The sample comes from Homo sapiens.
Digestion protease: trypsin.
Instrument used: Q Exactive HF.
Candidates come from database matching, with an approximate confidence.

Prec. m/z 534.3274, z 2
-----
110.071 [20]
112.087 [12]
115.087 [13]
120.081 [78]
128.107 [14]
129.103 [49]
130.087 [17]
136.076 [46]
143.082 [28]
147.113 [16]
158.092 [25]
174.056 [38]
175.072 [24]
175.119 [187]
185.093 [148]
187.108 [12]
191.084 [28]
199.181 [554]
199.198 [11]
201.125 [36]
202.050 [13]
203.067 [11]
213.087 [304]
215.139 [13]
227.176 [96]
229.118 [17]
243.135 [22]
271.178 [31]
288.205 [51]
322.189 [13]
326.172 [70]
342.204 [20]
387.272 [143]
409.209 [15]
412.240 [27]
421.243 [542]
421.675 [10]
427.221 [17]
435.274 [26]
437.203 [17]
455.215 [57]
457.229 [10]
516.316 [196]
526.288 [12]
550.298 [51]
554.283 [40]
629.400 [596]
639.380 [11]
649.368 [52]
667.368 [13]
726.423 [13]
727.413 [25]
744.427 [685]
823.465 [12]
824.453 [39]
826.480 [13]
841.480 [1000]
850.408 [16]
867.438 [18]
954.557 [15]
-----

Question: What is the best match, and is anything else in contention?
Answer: LLPDLEVLR (99%)

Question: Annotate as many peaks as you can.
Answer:
- 112.087: imm R-NH3
- 158.092: y1-NH3+
- 175.119: y1+
- 185.093: internal PD-CO
- 199.181: a2+
- 201.125: internal DL-CO
- 213.087: internal PD
- 215.139: internal LE-CO
- 227.176: b2+
- 229.118: internal DL
- 243.135: internal LE
- 271.178: y2-NH3+
- 288.205: y2+
- 326.172: internal LPD
- 342.204: internal LEV
- 387.272: y3+
- 412.240: y7-H2O++
- 421.243: y7++
- 455.215: internal PDLE
- 457.229: internal DLEV
- 516.316: y4+
- 554.283: internal PDLEV
- 629.400: y5+
- 667.368: internal PDLEVL
- 726.423: y6-H2O+
- 744.427: y6+
- 823.465: y7-H2O+
- 824.453: y7-NH3+
- 841.480: y7+
- 954.557: y8+

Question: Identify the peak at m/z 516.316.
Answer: That's y4+ at m/z 516.316, in other words the last 4 residues (EVLR), charge 1+.

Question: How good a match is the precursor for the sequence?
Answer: The deviation from the calculated m/z of 534.3266 is +1.5 ppm.